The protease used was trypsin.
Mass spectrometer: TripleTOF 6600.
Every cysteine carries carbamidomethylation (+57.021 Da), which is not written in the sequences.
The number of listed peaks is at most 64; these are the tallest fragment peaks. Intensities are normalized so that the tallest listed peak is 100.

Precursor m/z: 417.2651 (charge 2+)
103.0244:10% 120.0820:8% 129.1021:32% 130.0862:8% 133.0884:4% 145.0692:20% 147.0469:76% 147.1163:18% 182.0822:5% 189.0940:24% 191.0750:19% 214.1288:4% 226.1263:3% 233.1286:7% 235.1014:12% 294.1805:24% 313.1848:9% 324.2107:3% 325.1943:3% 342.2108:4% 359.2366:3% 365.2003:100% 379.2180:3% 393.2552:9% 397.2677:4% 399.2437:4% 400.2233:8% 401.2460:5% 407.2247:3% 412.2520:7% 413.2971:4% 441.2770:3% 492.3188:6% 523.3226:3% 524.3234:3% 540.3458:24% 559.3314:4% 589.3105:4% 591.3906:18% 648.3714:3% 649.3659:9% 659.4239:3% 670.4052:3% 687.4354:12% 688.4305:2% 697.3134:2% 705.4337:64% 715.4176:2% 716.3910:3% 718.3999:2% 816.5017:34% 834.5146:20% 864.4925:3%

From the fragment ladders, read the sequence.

Precursor m/z 417.2651 at 2+ works out to 832.516 Da neutral mass.

y series, C-terminal end first, starting from the mass of water plus a proton (19.018):
y2 294.1805: +275.1627 = a gap (could be F + K, in either order)
y3 393.2552: +99.0747 = V
y4 492.3188: +99.0636 = V
y5 591.3906: +99.0718 = V
y6 705.4337: +114.0431 = N
From: last y ion; to: whole peptide (MH+); difference: 128.09 = K

The b ions, taken from the N-terminus, build up from a proton (1.007):
b ion 342.2108: +341.2035 = an open gap
b ion 441.2770: +99.0662 = V
b ion 540.3458: +99.0688 = V
MH+ - H2O - last b ion: 275.17 = a gap (could be F + K, in either order)

From these steps alone: KNVVV(275.1627 Da).

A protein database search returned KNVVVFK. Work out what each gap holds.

The gap of 275.1627 is FK, calculated 275.163.
Whole peptide: calculated 832.517 Da, measured 832.516.

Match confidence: confident
Peaks accounted for:
- 120.0820: immonium F
- 129.1021: y1-H2O
- 130.0862: y1-NH3
- 294.1805: y2
- 313.1848: internal-NVV
- 342.2108: b3
- 393.2552: y3
- 412.2520: internal-NVVV
- 441.2770: b4
- 492.3188: y4
- 523.3226: b5-NH3
- 540.3458: b5
- 591.3906: y5
- 670.4052: b6-NH3
- 705.4337: y6